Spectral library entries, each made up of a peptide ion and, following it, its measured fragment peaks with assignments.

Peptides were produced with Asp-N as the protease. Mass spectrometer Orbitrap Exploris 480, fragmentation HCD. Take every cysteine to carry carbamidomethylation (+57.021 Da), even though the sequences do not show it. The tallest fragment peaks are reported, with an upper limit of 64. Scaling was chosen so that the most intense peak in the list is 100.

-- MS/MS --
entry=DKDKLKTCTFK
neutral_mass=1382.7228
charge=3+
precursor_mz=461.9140
m/z        I(rel)     Ion
120.081    20         imm. F
129.103    80         y1-H2O
130.087    10         y1-NH3
147.113    15         y1
152.558    8
159.577    7
176.578    7
183.902    6
187.024    6
209.092    19
219.936    8
222.637    19
226.119    16         b2-H2O
244.130    13         b2
266.879    7
278.154    11
294.183    8          y2
294.643    7
312.186    11
315.849    8
329.457    7
349.534    22
364.721    7          b6++
389.314    7
417.898    14
423.571    14
427.237    9
431.987    15
432.240    15
436.244    75
436.494    100
442.748    8
444.267    11
446.257    10
450.503    16
450.751    11
452.997    10
455.911    8          precursor-H2O+++
456.243    11         precursor-NH3+++
457.002    12
457.251    12
457.504    12
457.752    14
464.759    14
513.297    9          y8++
515.281    37
523.795    8
529.283    9
551.971    13
555.302    19
561.971    8
570.808    33         y9++
579.805    21
585.653    8
585.986    12
656.311    13         y5
784.406    18         y6
797.428    13
897.493    8          y7
1349.272   8
Estimated probability: 99%

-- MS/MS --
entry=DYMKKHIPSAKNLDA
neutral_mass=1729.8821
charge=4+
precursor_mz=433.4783
m/z        I(rel)     Ion
120.081    8
129.102    47
136.076    21         imm. Y
155.093    6
157.097    5          int(PS-CO)
167.020    6
170.045    6
185.092    5          int(PS)
187.071    7          y2-H2O
200.139    16         int(AK)
205.082    19         y2
231.124    17
238.118    7          int(PSA-H2O)
245.993    18
251.103    100        a2
251.150    9          int(HI)
256.130    7          int(PSA)
260.143    5          int(MK)
279.098    26         b2
292.182    16
305.696    7
319.695    7
349.694    9
363.693    20
384.224    12         int(PSAK)
387.228    9
393.191    17         b6-H2O++
401.225    8
402.198    12         b6++
436.230    11
444.742    66
449.731    7          b7-H2O++
458.739    37         b7++
471.257    10         int(KNLD)
471.916    7          b12+++
472.250    8          b12+++ iso1
480.255    11
486.303    5
498.267    12         int(PSAKN)
507.287    8
507.342    13         int(KKHI)
542.293    10         y5-H2O
566.330    6
583.357    17
586.301    9          b10++
594.333    6
611.352    12         int(PSAKNL)
620.371    5
629.325    9
638.381    23
648.320    6          b5-H2O
650.349    12         b11++
650.848    14         b11++ iso1
666.329    9          b5
698.369    5          b12-H2O++
698.862    8          b12-NH3++
707.370    8          b12++
707.869    8          b12++ iso1
709.355    7
726.379    38
785.377    32         b6-H2O
803.388    5          b6
888.478    5          a7
916.472    24         b7
Estimated probability: 99%

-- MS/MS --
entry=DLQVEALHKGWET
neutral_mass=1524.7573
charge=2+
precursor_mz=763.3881
m/z        I(rel)     Ion
126.055    24
129.103    94
130.066    19
136.076    63
183.150    25
200.140    20
201.123    100        a2
211.144    19
226.119    35
229.119    36         b2
231.098    19         y2-H2O
252.602    16
304.906    17
307.145    15
357.177    52         b3
358.210    17
369.214    19
371.448    16
381.004    16
398.961    15
456.248    18         b4
468.400    17
473.948    16
510.801    21
537.782    28         b10-NH3++
551.278    21
620.309    36         y5
648.336    54
649.340    66         y11++
693.750    19
714.369    20
733.605    17
735.248    19
753.886    21
754.379    25         precursor-H2O++
757.364    19         y6
759.595    25
797.484    18
876.444    23
877.440    26
941.483    27         y8
1042.517   19
1059.515   19
1070.525   50         y9
1152.848   18
1169.604   24         y10
1216.579   19
1217.580   26
1330.665   24
Estimated probability: 99%

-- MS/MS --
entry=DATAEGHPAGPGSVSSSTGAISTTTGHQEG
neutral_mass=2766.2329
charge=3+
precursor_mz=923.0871
m/z        I(rel)     Ion
129.103    7
159.077    13         a2
187.072    16         b2
230.114    7          int(TGA)
244.093    8
258.109    7          int(QE)
270.108    12         b3-H2O
288.119    14         b3
315.131    8          y3-H2O
333.142    7          y3
341.146    14         b4-H2O
470.198    20         y4
472.717    7
488.199    7          b5
527.222    22         y5
565.747    20         b13-H2O++
574.754    15         b13++
585.263    8
610.791    7
615.281    16         b14-H2O++
626.289    7
628.270    22         y6
654.283    14         a7
658.795    12         b15-H2O++
667.806    7          b15++
668.308    8          b15++ iso1
682.279    26         b7
693.308    8
702.315    9          b16-H2O++
713.322    10
729.319    28         y7
794.345    7
815.862    8
816.357    14
824.865    13         b19-H2O++
826.408    7
830.363    26         y8
833.867    7          b19++
842.369    11
850.368    18         b9
852.378    9
860.385    8          b20-H2O++
881.380    7
899.390    8          y9-H2O
900.380    9          y9-NH3
907.390    20         b10
917.397    100        y9
1012.475   7          y10-H2O
1030.483   35         y10
1061.475   9          b12
1101.523   16         y11
1130.486   19         b13-H2O
1148.497   23         b13
1158.539   41         y12
1229.556   10         b14-H2O
1230.559   10         b14-H2O iso1
1247.567   34         b14
1259.597   15         y13
1316.589   9          b15-H2O
1334.597   10         b15
1346.625   11         y14
1403.623   7          b16-H2O
1520.688   9          y16
1738.776   7
Estimated probability: 99%

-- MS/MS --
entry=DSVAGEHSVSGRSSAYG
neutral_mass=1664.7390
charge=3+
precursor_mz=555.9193
m/z        I(rel)     Ion
120.066    40
129.103    55
135.272    26
136.076    100        imm. Y
156.077    94
170.320    21
174.191    21
175.072    61         a2
177.058    22
181.110    30
183.149    21
203.067    41         b2
209.104    34
215.124    22
235.109    32
239.105    22         y2
265.346    24
281.729    22
284.124    27         b3-H2O
302.721    21
380.628    22
381.232    23
387.157    21
409.085    21
440.260    68
478.052    26
485.458    25
502.864    31
545.259    41         y11-H2O++
554.264    58         y11++
605.072    32
627.830    29
632.588    33
635.084    54
642.098    36
647.295    30         y13++
659.600    36
659.852    62
673.809    38         y14-H2O++
682.814    94         y14++
732.358    33
784.369    28         y8
824.444    38
846.755    31
883.428    26         y9
884.439    29
970.464    74         y10
1195.939   29
Estimated probability: 99%